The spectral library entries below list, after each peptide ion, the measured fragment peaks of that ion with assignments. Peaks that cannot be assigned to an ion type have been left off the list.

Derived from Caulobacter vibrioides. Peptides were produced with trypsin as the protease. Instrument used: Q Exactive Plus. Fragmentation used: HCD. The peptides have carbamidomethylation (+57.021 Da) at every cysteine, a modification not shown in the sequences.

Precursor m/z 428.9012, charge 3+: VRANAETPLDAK
70.066  100 immonium P
72.081  38 immonium V
74.061  99 y1++
84.045  44 immonium E-H2O
84.082  36 immonium K-NH3
86.097  32 immonium L/I
102.055  95 immonium E
129.102  47 y1-H2O+
130.086  19 y1-NH3+
147.113  32 y1+
200.140  18 y2-H2O+
218.150  68 y2+
239.150  18 b2-NH3+
272.160  34 y5++
326.171  46 int PLD
333.176  25 y3+
441.257  34 b4+
446.263  17 y4+
484.299  29 a5+
512.295  55 b5+
543.313  54 y5+
613.340  19 a6+
641.336  41 b6+
644.363  16 y6+
Assignment confidence: high

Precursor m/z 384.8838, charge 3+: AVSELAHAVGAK
84.045  19 immonium E-H2O
84.081  68 immonium K-NH3
86.097  63 immonium L/I
102.055  10 immonium E
110.072  30 immonium H
129.102  40 y1-H2O+
130.087  14 y1-NH3+
143.118  100 a2+
147.113  15 y1+
171.113  20 b2+
291.671  9 y6++
327.191  4 y7++
330.166  8 int SEL
374.237  11 y4+
445.276  11 y5+
491.771  13 y10++
582.333  11 y6+
653.372  19 y7+
766.454  11 y8+
Assignment confidence: high